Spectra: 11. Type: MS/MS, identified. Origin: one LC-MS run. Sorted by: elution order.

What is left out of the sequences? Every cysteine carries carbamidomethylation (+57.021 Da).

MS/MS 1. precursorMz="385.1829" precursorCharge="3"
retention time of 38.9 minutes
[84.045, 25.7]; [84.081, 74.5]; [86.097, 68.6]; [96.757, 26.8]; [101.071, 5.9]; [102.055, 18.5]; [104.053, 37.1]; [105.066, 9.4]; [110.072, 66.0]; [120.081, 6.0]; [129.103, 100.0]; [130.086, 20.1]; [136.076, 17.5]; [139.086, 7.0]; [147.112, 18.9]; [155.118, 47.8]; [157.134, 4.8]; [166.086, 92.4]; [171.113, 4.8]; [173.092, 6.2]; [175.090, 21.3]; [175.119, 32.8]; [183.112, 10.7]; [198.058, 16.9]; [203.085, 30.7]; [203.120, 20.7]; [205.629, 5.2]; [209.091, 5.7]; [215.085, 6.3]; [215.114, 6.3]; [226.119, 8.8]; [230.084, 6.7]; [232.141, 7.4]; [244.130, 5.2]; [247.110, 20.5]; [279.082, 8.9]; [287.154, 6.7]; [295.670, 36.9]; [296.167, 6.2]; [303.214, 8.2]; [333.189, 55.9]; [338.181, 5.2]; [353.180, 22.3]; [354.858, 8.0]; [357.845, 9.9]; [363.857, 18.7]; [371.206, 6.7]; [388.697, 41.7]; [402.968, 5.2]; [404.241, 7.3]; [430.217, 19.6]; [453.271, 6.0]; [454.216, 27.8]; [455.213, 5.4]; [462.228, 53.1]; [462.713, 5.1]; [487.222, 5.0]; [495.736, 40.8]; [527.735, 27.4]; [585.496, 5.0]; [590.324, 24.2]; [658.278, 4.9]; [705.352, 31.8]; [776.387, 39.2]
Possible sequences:
1. VM[+15.9949]MADKETGR, 99%
Order not fixed by the main ion series: none
Fragment ions:
* 84.045 = immonium E-H2O
* 84.081 = immonium K-NH3
* 102.055 = immonium E
* 104.053 = immonium M
* 175.119 = y1
* 183.112 = b2-CH4SO
* 215.114 = y2-NH3
* 232.141 = y2
* 247.110 = b2
* 287.154 = y5-NH3++
* 295.670 = y5++
* 333.189 = y3
* 353.180 = y6++
* 388.697 = y7++
* 454.216 = y8++
* 462.228 = y4
* 495.736 = y9-CH4SO++
* 527.735 = y9++
* 590.324 = y5
* 705.352 = y6
* 776.387 = y7

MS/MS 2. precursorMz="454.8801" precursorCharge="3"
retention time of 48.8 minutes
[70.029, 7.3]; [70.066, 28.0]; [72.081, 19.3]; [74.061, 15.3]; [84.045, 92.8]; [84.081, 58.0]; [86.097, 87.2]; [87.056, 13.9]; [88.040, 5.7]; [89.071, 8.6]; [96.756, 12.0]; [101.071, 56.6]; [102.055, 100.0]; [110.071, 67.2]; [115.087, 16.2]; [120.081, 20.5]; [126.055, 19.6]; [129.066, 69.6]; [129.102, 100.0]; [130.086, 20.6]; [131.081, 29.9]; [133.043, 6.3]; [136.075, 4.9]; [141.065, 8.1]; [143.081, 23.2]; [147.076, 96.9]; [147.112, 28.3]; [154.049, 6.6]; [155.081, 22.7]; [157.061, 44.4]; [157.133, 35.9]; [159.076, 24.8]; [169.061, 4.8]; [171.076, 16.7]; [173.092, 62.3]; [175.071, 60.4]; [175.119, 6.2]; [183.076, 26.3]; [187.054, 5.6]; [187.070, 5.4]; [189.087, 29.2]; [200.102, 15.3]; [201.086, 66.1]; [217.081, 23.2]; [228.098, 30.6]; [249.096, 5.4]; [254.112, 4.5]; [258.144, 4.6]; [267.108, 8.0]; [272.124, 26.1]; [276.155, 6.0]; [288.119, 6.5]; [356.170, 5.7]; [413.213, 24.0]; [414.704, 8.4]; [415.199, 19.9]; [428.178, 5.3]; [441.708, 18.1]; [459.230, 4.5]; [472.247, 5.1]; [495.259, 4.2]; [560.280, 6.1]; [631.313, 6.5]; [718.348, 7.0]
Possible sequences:
1. SSAEAAQSAFHEK, 99%
Order not fixed by the main ion series: A3-A5, A6-Q7
Fragment ions:
* 74.061 = y1++
* 84.045 = immonium E-H2O
* 84.081 = immonium K-NH3
* 101.071 = immonium Q
* 102.055 = immonium E
* 110.071 = immonium H
* 120.081 = immonium F
* 129.102 = y1-H2O
* 130.086 = y1-NH3
* 147.076 = a2
* 147.112 = y1
* 157.061 = b2-H2O
* 175.071 = b2
* 228.098 = b3-H2O
* 254.112 = internal AEA-H2O
* 258.144 = y2-H2O
* 272.124 = internal AEA
* 276.155 = y2
* 288.119 = internal SAE
* 356.170 = internal AFH
* 413.213 = y3
* 414.704 = y7-H2O++
* 415.199 = y7-NH3++
* 428.178 = b5-H2O
* 459.230 = y8++
* 560.280 = y4
* 631.313 = y5
* 718.348 = y6

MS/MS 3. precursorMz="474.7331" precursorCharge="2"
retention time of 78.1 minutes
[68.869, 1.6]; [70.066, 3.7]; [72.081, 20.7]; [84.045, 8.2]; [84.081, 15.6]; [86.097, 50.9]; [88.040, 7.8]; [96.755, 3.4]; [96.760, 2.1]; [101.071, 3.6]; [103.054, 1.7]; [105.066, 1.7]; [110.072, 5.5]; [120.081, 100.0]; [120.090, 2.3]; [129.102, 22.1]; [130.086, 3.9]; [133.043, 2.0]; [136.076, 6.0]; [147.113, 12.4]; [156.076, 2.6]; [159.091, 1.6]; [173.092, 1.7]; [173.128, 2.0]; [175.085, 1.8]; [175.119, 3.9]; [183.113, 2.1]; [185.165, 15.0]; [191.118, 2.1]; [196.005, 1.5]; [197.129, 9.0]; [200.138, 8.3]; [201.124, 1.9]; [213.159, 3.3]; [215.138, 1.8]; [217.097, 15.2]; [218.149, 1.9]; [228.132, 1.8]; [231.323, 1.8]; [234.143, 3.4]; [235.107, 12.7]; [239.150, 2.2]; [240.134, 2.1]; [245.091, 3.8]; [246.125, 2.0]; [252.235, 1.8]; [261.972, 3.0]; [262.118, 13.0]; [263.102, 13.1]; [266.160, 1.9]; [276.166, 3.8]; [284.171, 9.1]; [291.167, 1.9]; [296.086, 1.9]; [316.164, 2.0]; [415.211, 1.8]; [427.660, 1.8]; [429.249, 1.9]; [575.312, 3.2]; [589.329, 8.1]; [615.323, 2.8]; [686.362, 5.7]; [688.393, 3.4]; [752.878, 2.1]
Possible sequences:
1. FDASIMHK, 98%
Order not fixed by the main ion series: F1-D2, S4-I5
Fragment ions:
* 84.081 = immonium K-NH3
* 86.097 = immonium L/I
* 88.040 = immonium D
* 110.072 = immonium H
* 120.081 = immonium F
* 129.102 = y1-H2O
* 130.086 = y1-NH3
* 147.113 = y1
* 173.128 = internal SI-CO
* 183.113 = internal SI-H2O
* 201.124 = internal SI
* 235.107 = a2
* 245.091 = b2-H2O
* 263.102 = b2
* 266.160 = y2-H2O
* 284.171 = y2
* 415.211 = y3
* 615.323 = y5
* 686.362 = y6

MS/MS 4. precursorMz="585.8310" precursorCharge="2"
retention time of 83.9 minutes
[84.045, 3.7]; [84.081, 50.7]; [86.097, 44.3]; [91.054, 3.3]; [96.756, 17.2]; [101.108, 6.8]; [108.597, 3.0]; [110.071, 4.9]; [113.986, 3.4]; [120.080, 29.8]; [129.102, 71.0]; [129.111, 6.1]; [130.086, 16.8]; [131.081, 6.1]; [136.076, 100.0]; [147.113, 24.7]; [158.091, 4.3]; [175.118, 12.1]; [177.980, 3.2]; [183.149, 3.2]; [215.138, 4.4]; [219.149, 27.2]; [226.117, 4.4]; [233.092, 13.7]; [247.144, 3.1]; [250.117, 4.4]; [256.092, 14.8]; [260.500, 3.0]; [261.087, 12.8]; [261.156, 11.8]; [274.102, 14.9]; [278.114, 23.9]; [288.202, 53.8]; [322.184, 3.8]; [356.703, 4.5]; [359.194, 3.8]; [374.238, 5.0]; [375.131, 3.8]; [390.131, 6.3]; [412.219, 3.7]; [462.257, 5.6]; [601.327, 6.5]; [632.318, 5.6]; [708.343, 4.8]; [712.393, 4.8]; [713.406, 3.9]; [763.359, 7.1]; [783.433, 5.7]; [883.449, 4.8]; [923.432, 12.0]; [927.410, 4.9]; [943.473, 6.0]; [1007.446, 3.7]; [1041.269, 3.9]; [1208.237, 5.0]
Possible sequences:
1. KVDNITPDLR, 90%
Order not fixed by the main ion series: K1-V2, D3-I5, T6-D8
Fragment ions:
* 84.081 = immonium K-NH3
* 86.097 = immonium L/I
* 101.108 = a1
* 158.091 = y1-NH3
* 175.118 = y1
* 288.202 = y2
* 601.327 = y5
* 883.449 = b8
* 943.473 = y8

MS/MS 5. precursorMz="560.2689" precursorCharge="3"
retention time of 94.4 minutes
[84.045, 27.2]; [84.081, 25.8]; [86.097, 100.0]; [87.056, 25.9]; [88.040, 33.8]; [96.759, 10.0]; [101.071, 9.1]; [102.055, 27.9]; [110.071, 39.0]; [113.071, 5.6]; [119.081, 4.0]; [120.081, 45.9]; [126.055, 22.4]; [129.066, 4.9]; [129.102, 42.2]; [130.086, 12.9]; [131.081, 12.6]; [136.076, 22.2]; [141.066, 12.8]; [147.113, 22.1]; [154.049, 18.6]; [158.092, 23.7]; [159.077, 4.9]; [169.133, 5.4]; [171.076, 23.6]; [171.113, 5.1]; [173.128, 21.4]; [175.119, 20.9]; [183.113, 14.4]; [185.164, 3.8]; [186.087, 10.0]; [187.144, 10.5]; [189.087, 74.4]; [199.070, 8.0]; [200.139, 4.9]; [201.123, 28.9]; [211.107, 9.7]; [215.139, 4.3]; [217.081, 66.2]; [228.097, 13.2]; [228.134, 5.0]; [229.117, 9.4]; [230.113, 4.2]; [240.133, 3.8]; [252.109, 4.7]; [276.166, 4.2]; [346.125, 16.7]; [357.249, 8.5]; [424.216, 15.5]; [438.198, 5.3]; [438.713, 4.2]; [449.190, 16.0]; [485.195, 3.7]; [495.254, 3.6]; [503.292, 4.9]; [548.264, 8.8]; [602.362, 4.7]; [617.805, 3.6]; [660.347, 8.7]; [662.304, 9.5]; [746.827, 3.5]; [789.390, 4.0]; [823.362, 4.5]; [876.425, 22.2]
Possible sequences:
1. SEEVGTSLSEVHNYK, 99%
Order not fixed by the main ion series: S1-E2, G5-S7, V11-H12, N13-Y14
Fragment ions:
* 84.045 = immonium E-H2O
* 84.081 = immonium K-NH3
* 86.097 = immonium L/I
* 87.056 = immonium N
* 102.055 = immonium E
* 110.071 = immonium H
* 129.102 = y1-H2O
* 130.086 = y1-NH3
* 131.081 = internal GT-CO
* 136.076 = immonium Y
* 141.066 = internal GT-H2O
* 147.113 = y1
* 159.077 = internal GT
* 173.128 = internal SL-CO
* 183.113 = internal SL-H2O
* 189.087 = a2
* 199.070 = b2-H2O
* 201.123 = internal SL
* 211.107 = internal EV-H2O
* 217.081 = b2
* 229.117 = internal EV
* 252.109 = internal HN
* 346.125 = b3
* 424.216 = y3
* 438.713 = y7++
* 495.254 = y8++
* 617.805 = y11++
* 660.347 = y5
* 789.390 = y6
* 876.425 = y7

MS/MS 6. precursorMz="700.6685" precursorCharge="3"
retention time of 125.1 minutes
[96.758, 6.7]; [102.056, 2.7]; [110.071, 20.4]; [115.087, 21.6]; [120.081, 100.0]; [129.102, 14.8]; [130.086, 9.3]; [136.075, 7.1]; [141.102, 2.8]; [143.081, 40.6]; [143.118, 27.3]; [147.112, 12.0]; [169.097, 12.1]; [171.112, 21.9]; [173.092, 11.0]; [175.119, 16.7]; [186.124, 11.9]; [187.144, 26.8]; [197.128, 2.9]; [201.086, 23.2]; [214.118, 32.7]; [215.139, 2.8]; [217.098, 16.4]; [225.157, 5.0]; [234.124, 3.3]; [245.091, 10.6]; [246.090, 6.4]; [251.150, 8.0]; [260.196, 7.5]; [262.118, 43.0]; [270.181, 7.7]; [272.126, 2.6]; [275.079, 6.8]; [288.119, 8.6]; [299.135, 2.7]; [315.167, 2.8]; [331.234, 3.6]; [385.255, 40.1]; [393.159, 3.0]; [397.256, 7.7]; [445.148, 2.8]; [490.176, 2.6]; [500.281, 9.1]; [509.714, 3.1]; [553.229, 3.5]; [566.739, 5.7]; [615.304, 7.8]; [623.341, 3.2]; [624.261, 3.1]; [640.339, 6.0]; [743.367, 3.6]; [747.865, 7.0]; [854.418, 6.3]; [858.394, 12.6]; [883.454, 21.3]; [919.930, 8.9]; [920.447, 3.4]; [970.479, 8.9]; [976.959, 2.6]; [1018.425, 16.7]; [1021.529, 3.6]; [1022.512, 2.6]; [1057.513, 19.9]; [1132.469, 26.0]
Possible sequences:
1. FNMNVSDRDPNGINEHLK, 99%
Order not fixed by the main ion series: N4-V5, S6-D9, P10-I13, N14-E15
Fragment ions:
* 102.056 = immonium E
* 110.071 = immonium H
* 120.081 = immonium F
* 129.102 = y1-H2O
* 130.086 = y1-NH3
* 147.112 = y1
* 234.124 = a2
* 245.091 = b2-NH3
* 260.196 = y2
* 262.118 = b2
* 393.159 = b3
* 397.256 = y3
* 490.176 = b4-NH3
* 640.339 = y5
* 747.865 = y13++
* 854.418 = y15++
* 919.930 = y16++
* 976.959 = y17++
* 1021.529 = y9
Probably mixed in: GLVNCDQDDPIR/2 at m/z 701.32, with b2 171.112, y1 175.119, b3 270.181, y3 385.255, y4 500.281, y5 615.304, y6 743.367, y7 858.394, y8 1018.425, y9 1132.469

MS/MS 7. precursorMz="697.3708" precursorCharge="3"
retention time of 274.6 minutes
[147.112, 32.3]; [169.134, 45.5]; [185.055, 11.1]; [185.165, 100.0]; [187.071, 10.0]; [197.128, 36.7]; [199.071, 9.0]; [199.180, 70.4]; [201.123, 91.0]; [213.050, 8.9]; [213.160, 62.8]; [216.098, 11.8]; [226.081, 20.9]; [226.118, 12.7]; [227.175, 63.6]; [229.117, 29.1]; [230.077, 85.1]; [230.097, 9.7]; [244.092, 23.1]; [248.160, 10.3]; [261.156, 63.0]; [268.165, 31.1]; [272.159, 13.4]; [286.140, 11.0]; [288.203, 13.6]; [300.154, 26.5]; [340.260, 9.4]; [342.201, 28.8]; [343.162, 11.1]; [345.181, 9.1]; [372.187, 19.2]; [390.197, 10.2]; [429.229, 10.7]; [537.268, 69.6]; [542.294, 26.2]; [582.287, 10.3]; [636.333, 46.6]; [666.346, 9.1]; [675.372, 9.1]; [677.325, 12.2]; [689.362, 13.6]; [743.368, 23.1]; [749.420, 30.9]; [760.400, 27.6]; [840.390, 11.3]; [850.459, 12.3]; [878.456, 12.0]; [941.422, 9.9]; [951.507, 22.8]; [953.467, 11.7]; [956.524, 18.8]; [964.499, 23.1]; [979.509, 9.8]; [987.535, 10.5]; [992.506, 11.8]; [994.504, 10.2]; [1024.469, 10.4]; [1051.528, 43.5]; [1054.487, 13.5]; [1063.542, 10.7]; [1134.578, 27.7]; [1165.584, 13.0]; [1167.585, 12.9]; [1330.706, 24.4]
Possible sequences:
1. VITNNFAPVAANELVFENK, 99%
Order not fixed by the main ion series: V1-I2, T3-N5, P8-V9
Fragment ions:
* 147.112 = y1
* 185.165 = a2
* 213.160 = b2
* 261.156 = y2
* 268.165 = internal APV
* 342.201 = internal ELV
* 372.187 = y3-H2O
* 390.197 = y3
* 537.268 = y4
* 542.294 = b5
* 582.287 = internal PVAANE
* 636.333 = y5
* 689.362 = b6
* 743.368 = b7-NH3
* 749.420 = y6
* 760.400 = b7
* 878.456 = y7
* 956.524 = b9
* 992.506 = y8
* 1063.542 = y9
* 1134.578 = y10
* 1330.706 = y12

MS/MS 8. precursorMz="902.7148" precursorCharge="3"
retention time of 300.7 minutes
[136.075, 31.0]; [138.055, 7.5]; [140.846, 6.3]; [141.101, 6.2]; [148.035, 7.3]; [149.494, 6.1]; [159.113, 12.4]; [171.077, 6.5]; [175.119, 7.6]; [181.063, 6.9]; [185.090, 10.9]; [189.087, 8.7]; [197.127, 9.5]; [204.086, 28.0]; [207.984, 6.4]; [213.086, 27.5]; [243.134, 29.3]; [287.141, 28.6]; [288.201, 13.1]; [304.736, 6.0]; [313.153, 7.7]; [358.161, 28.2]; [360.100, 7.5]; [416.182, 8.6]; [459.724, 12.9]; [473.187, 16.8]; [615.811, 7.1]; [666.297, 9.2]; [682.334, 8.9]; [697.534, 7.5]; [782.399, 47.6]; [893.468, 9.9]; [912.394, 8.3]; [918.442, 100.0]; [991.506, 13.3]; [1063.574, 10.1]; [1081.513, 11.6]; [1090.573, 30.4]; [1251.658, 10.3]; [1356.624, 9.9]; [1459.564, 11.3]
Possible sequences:
1. [+42.0106]-MLEDDFEGGDAGASSTYPAQCSSLR, 90%
Order not fixed by the main ion series: M1-L2, D4-A13, S14-T16, P18-S23
Fragment ions:
* 136.075 = immonium Y
* 175.119 = y1
* 287.141 = b2
* 288.201 = y2
* 358.161 = internal LED
* 360.100 = internal EDD
* 416.182 = b3
* 459.724 = y8++
* 473.187 = internal LEDD
* 918.442 = y8
* 1081.513 = y9
* 1356.624 = y12

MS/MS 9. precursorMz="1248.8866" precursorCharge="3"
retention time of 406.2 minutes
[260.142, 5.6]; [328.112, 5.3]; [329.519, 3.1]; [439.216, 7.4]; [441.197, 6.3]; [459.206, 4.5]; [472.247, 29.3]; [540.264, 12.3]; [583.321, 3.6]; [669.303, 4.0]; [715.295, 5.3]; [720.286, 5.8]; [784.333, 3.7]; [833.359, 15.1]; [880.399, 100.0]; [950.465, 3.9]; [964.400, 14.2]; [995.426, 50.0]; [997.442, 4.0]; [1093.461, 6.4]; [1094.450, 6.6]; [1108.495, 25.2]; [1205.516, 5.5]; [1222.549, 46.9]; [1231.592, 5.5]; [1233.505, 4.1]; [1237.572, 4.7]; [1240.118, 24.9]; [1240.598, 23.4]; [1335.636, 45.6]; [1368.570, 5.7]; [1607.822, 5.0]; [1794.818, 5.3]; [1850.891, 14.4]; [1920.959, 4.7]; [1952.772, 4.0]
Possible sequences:
1. MKEESDIMEQM[+15.9949]YGSYIDETILNLDPNETYEK, 90%
Order not fixed by the main ion series: M1-K2, E3-D6, Q10-M11, Y12-I20, P25-N26, Y29-K31
Fragment ions:
* 260.142 = b2
* 439.216 = y3
* 459.206 = internal IDET
* 540.264 = y4
* 669.303 = y5
* 720.286 = b6
* 833.359 = b7
* 880.399 = y7
* 964.400 = b8
* 995.426 = y8
* 1093.461 = b9
* 1108.495 = y9
* 1205.516 = b20++
* 1222.549 = y10
* 1335.636 = y11
* 1368.570 = b11

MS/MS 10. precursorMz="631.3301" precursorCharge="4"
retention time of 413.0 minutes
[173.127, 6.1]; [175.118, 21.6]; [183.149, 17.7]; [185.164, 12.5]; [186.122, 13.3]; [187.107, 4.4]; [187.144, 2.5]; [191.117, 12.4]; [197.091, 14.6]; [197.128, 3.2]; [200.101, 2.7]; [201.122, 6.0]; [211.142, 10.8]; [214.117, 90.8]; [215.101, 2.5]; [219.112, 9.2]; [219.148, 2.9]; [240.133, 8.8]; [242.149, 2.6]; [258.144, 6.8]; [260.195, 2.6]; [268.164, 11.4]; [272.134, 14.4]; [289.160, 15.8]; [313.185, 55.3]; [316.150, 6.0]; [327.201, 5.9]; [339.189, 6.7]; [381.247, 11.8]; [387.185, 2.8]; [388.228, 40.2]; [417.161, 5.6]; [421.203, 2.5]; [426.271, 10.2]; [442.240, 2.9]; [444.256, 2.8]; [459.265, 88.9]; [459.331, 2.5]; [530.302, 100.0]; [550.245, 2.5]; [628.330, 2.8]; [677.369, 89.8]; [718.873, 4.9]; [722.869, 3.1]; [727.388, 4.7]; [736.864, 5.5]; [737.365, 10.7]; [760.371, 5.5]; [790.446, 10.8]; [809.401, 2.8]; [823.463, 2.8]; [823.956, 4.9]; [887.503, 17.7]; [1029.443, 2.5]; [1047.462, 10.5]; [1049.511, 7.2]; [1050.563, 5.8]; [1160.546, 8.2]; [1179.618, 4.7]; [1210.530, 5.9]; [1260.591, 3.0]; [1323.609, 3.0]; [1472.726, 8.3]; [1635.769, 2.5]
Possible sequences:
1. VNVISDVDMIEKEYPLFAAVNR, 99%
Order not fixed by the main ion series: V1-N2, S5-D6, D8-I10, E11-K12
Fragment ions:
* 173.127 = internal IS-CO
* 175.118 = y1
* 183.149 = internal PL-CO
* 186.122 = a2
* 187.107 = internal DV-CO
* 191.117 = internal FA-CO
* 197.091 = b2-NH3
* 201.122 = internal IS
* 211.142 = internal PL
* 214.117 = b2
* 215.101 = internal DV
* 219.112 = internal FA
* 240.133 = internal EK-H2O
* 242.149 = internal AAV
* 258.144 = internal EK
* 272.134 = y2-NH3
* 289.160 = y2
* 313.185 = b3
* 316.150 = internal ISD
* 327.201 = internal NVI
* 339.189 = y6++
* 387.185 = internal EKE
* 388.228 = y3
* 417.161 = internal SDVD
* 421.203 = internal KEY
* 426.271 = b4
* 442.240 = y4-NH3
* 444.256 = y8++
* 459.265 = y4
* 530.302 = y5
* 550.245 = internal EKEY
* 628.330 = b6
* 677.369 = y6
* 718.873 = y12++
* 727.388 = b7
* 736.864 = b13++
* 737.365 = y19+++
* 790.446 = y7
* 887.503 = y8
* 1050.563 = y9
* 1179.618 = y10
* 1472.726 = b13
* 1635.769 = b14

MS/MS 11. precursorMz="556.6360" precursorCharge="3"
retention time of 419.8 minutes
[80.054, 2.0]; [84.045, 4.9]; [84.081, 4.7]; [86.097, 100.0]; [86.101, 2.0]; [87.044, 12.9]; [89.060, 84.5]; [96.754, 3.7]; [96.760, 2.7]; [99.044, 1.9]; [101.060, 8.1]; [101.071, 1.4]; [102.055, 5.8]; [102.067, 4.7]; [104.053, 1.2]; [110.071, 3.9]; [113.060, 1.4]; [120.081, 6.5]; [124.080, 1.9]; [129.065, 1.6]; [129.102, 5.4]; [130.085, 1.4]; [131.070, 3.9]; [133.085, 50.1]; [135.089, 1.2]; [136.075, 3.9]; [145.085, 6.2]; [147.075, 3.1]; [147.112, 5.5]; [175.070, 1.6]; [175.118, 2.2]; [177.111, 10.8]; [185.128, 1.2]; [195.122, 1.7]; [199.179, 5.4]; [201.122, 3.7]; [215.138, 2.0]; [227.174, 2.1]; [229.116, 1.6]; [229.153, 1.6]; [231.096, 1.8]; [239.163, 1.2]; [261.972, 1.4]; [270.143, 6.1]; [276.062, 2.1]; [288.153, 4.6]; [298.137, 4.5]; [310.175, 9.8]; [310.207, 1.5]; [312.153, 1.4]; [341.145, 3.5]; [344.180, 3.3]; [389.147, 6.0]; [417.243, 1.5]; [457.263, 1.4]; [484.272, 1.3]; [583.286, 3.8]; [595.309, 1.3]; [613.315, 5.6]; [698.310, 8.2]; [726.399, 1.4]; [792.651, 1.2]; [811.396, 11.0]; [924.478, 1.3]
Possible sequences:
1. SSLLTELILDCLYK, 99%
Order not fixed by the main ion series: L4-L7, C11-L12
Fragment ions:
* 84.045 = immonium E-H2O
* 84.081 = immonium K-NH3
* 86.097 = immonium L/I
* 102.055 = immonium E
* 129.102 = y1-H2O
* 130.085 = y1-NH3
* 136.075 = immonium Y
* 147.075 = a2
* 147.112 = y1
* 175.070 = b2
* 270.143 = b3-H2O
* 288.153 = b3
* 310.175 = y2
* 341.145 = y5-NH3++
* 344.180 = internal LTE
* 389.147 = internal LDC
* 457.263 = internal LLTE
* 484.272 = b5-H2O
* 583.286 = y4
* 613.315 = b6-H2O
* 698.310 = y5
* 726.399 = b7-H2O
* 811.396 = y6
* 924.478 = y7

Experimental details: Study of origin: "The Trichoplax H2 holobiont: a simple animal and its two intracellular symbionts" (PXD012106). Organism: Trichoplax sp. H2. Digest: trypsin. Tandem mass spectra were obtained on Q Exactive by means of HCD fragmentation.